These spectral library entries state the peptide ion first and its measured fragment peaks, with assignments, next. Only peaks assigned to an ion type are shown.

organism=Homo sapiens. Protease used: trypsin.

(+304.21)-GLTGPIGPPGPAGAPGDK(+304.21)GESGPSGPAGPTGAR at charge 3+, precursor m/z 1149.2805
175.1182 15 y(1)
252.1334 15 int(GPP)
305.2135 19 tag ion
362.2354 40 b(1)
420.2224 7 int(PPGPA)
447.3242 20 a(2)
475.3189 45 b(2)
477.2450 14 int(PPGPAG)
501.2780 10 y(5)
541.2720 9 y(6)-NH3
548.3728 8 a(3)
558.2987 25 y(6)
576.3671 33 b(3)
615.3773 11 b(4)-H2O
633.3881 100 b(4)
726.3895 19 y(8)
730.4410 14 b(5)
783.4104 18 y(9)
815.5295 64 a(6)
843.5247 72 b(6)
865.4601 16 y(16)++
865.9611 23 y(16)++ isotope
900.5453 91 b(7)
967.4925 19 y(11)
968.4953 21 y(11) isotope
1000.0101 10 y(19)++
1024.5155 30 y(12)
1111.5457 40 y(13)
1112.5480 54 y(13) isotope
1151.6759 9 b(10)
1152.6708 10 b(10) isotope
1297.6095 27 y(15)
1298.6115 36 y(15) isotope
1729.9077 24 y(16)
1730.9115 40 y(16) isotope
1999.0079 18 y(19)
Est. probability: 99%

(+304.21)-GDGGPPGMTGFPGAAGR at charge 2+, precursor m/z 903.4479
155.0809 3 int(GP)
175.1183 5 y(1)
226.1178 5 int(PGA)
252.1332 2 int(GPP)
297.1547 3 int(PGAA)
303.1765 2 y(3)
305.2133 2 tag ion
362.2350 3 b(1)
383.1736 2 int(PPGM)
477.2620 11 b(2)
511.2614 6 y(6)-NH3
528.2880 16 y(6)
534.2835 4 b(3)
563.3099 3 a(4)
591.3049 14 b(4)
675.3563 3 y(7)
688.3578 3 b(5)
732.3776 8 y(8)
833.4253 6 y(9)
842.4315 6 b(7)
945.4766 2 a(8)
964.4651 4 y(10)
973.4715 4 b(8)
1021.4866 5 y(11)
1118.5389 12 y(12)
1131.5400 5 b(10)
1197.5818 2 y(13)-H2O
1198.5682 6 y(13)-NH3
1215.5918 18 y(13)
1250.6135 4 a(11)
1272.6128 8 y(14)
1278.6075 5 b(11)
1311.6238 3 y(15)-H2O
1312.6140 4 y(15)-NH3
1329.6343 100 y(15)
1427.6403 2 y(16)-NH3
1444.6608 5 y(16)
Est. probability: 99%